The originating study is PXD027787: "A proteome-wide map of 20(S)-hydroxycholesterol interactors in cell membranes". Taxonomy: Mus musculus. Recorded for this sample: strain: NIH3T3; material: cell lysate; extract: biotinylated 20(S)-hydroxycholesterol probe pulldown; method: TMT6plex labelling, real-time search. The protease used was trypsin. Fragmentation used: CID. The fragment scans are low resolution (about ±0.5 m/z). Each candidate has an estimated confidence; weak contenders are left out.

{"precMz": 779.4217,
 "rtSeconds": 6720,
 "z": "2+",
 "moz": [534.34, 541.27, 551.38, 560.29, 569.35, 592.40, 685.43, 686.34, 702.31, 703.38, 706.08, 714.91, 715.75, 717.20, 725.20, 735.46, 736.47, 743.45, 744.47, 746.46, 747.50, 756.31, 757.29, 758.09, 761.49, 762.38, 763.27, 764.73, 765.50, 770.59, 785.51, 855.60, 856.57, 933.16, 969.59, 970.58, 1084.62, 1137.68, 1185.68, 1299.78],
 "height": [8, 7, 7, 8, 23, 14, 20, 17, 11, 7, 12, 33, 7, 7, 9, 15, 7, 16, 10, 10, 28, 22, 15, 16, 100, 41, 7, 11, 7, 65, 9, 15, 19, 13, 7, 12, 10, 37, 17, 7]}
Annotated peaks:
ion	m/z
y3+ +SAK[TMT6plex]	534.34
y8+	1137.68
y8++	569.35
y5-H2O+	746.46
y5-NH3+	747.50
y8-H2O++	560.29
prec-H2O++	770.59
Best hit: SYGIPYIETSAK[TMT6plex] [outside chance]
Measured neutral mass: 1556.829 Da